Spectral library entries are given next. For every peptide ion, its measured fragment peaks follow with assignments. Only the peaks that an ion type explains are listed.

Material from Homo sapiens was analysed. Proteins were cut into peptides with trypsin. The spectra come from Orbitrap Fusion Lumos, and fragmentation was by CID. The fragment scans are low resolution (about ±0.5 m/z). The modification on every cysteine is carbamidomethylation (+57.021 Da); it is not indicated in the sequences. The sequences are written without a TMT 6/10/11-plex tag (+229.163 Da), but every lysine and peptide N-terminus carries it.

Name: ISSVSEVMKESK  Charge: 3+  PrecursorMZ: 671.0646
[
"315.19","8" = a1
"343.13","18" = b1
"376.17","9" = y1
"430.25","7" = b2
"463.14","26" = y2
"464.10","6" = y2 13C
"517.20","8" = b3
"540.92","22" = y5(2+)
"590.41","39" = y6(2+)
"592.22","21" = y3
"593.11","4" = y3 13C
"616.28","8" = b4
"654.93","10" = y7(2+)
"665.11","38" = parent-H2O(3+)
"698.43","28" = y8(2+)
"710.47","27" = b9(2+)
"748.05","9" = y9(2+)
"775.00","57" = b10(2+)
"791.61","17" = y10(2+)
"818.48","10" = b11(2+)
"832.25","18" = b6
"833.31","7" = b6 13C
"835.02","100" = y11(2+)
"949.34","5" = y4
"1062.41","9" = b8
"1080.48","8" = y5
"1081.44","4" = y5 13C
]
Confidence in the match: 0.99

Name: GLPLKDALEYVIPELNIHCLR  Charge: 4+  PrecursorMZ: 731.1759
[
"448.17","7" = y3
"463.33","7" = y7(2+)
"484.47","2" = b5(2+)
"541.91","9" = b6(2+)
"576.41","56" = y9(2+)
"585.21","13" = y4
"586.22","3" = y4 13C
"632.94","11" = y10(2+)
"633.96","14" = b8(2+)
"698.47","78" = y5 or b9(2+)
"780.06","66" = b10(2+)
"812.30","8" = y6
"813.23","4" = y6 13C
"829.57","100" = b11(2+)
"886.14","71" = b12(2+)
"925.39","4" = y7
"926.33","2" = y7 13C
"999.10","8" = b14(2+)
"1054.40","2" = y8
"1112.76","3" = b16(2+)
"1151.44","47" = y9
"1152.38","29" = y9 13C
"1264.48","3" = y10
"1265.55","2" = y10 13C
]
Confidence in the match: 0.99

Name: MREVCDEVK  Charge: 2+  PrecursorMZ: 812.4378
[
"376.23","20" = y1
"475.27","27" = y2
"517.23","5" = b2
"586.30","14" = y3-H2O
"604.29","78" = y3
"605.26","10" = y3 13C
"632.30","3" = y8(2+)
"646.24","4" = b3
"701.29","3" = y4-H2O
"719.29","5" = y4
"745.46","5" = b4
"803.64","59" = parent-H2O(2+)
"804.33","15" = parent-NH3(2+)
"879.33","5" = y5
"978.32","8" = y6
"1003.32","8" = b6-NH3
"1020.33","100" = b6
"1021.27","23" = b6 13C
"1089.35","5" = y7-H2O
"1107.36","10" = y7
"1132.22","3" = b7-NH3
"1149.34","20" = b7
"1150.31","6" = b7 13C
"1220.42","3" = a8
"1248.40","14" = b8
"1249.36","4" = b8 13C
]
Confidence in the match: 0.99

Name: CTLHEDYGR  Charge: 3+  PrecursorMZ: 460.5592
[
"232.13","9" = y2
"371.16","60" = b4(2+)
"377.01","7" = y3-H2O
"388.66","72" = y6(2+)
"390.16","5" = b1
"395.11","38" = y3
"396.14","9" = y3 13C
"435.76","34" = b5(2+)
"454.48","100" = parent-H2O(3+)
"491.12","24" = b2
"492.18","7" = b2 13C
"493.24","53" = b6(2+)
"510.09","33" = y4
"511.15","11" = y4 13C
"574.78","6" = b7(2+)
"576.15","9" = a3
"603.28","19" = b8(2+)
"604.18","72" = b3
"605.16","13" = b3 13C
"621.17","7" = y5-H2O
"639.14","64" = y5
"640.12","18" = y5 13C
"776.13","16" = y6
]
Confidence in the match: 0.99

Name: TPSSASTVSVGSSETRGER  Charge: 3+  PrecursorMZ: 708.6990
[
"303.22","5" = a1
"309.73","11" = y5(2+)
"331.12","13" = b1
"361.09","4" = y3
"515.25","6" = b3
"524.31","4" = b9(2+)
"539.37","4" = y10(2+)
"673.27","9" = b5
"682.70","5" = y13(2+)
"702.73","33" = parent-H2O(3+)
"760.36","5" = b6
"817.26","6" = y7-NH3
"843.30","6" = b7-H2O
"882.53","8" = b16(2+)
"897.50","100" = y18(2+)
"904.30","4" = y8-NH3
"911.06","4" = b17(2+)
"961.31","25" = y9-NH3
"962.30","9" = y9-NH3 13C
"975.56","50" = b18(2+)
]
Confidence in the match: 0.99